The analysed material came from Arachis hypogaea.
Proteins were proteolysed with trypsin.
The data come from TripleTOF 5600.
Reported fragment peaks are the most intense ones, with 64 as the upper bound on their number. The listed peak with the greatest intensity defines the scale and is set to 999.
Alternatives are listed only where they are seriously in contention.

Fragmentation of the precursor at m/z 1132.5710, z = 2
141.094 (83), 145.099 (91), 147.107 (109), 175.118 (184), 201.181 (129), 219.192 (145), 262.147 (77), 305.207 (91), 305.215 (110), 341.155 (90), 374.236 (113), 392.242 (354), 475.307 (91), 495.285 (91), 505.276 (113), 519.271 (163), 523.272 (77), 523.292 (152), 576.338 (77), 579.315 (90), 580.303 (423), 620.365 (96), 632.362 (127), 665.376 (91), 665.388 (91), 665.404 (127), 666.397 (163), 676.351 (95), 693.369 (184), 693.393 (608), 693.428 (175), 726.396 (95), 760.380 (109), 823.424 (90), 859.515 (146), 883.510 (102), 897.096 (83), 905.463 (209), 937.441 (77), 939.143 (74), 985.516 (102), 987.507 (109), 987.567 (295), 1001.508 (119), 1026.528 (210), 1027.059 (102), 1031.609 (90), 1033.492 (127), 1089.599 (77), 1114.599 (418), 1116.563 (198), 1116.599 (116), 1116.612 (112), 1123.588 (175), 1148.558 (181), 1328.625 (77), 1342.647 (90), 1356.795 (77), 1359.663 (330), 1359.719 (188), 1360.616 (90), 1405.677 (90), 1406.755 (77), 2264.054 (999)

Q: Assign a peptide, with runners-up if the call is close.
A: (itraq8)-SMGLPDQDEGAVQLAWSR
ID confidence: confident
Competing matches: none in contention

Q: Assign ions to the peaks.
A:
mz,ion
175.118,y1
262.147,y2
305.215,whole tag
392.242,b1
495.285,a2
505.276,b2-H2O
519.271,y4
523.292,b2
580.303,b3
632.362,y5
693.393,b4
905.463,b6
1116.563,y10
1148.558,b8
1342.647,y12-NH3
1359.663,y12
1405.677,b11

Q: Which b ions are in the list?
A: b1, b2, b3, b4, b6, b8 and b11.

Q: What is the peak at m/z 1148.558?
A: The peak at m/z 1148.558 belongs to b8, i.e. the first 8 residues (SMGLPDQD), charge 1+.

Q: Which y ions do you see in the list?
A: y1, y2, y4, y5, y10 and y12.